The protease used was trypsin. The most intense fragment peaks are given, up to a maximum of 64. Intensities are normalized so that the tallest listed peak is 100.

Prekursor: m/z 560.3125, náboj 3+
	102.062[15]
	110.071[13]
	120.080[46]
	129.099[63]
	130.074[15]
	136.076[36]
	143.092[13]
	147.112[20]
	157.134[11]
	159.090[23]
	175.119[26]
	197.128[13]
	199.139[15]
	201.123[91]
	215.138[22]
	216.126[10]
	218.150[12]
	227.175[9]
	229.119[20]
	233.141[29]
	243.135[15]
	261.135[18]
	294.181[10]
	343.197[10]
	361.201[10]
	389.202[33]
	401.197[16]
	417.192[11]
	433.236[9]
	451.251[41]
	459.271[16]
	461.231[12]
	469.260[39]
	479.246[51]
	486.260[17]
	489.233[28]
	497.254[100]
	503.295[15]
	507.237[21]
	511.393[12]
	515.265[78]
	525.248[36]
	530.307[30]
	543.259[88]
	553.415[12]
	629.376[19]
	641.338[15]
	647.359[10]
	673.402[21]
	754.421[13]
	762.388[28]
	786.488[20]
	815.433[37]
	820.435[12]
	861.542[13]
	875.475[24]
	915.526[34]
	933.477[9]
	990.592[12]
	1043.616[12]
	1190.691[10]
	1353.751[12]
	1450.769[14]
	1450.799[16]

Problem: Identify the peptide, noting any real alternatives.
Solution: DIPYFKELGLNTIR
Probability correct: 0.99

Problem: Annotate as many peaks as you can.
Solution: [(201.12, "a2"), (120.08, "F immonium"), (136.08, "Y immonium"), (915.53, "y8"), (489.23, "b4"), (175.12, "y1"), (673.40, "y6"), (786.49, "y7"), (229.12, "b2"), (486.26, "y4-NH3"), (1450.80, "y12"), (503.30, "y4"), (1353.75, "y11"), (1043.62, "y9"), (1190.69, "y10")]

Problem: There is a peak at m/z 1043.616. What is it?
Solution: m/z 1043.616 is identified as y9, representing the last 9 residues (KELGLNTIR), charge 1+.

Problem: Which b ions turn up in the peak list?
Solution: b2 and b4.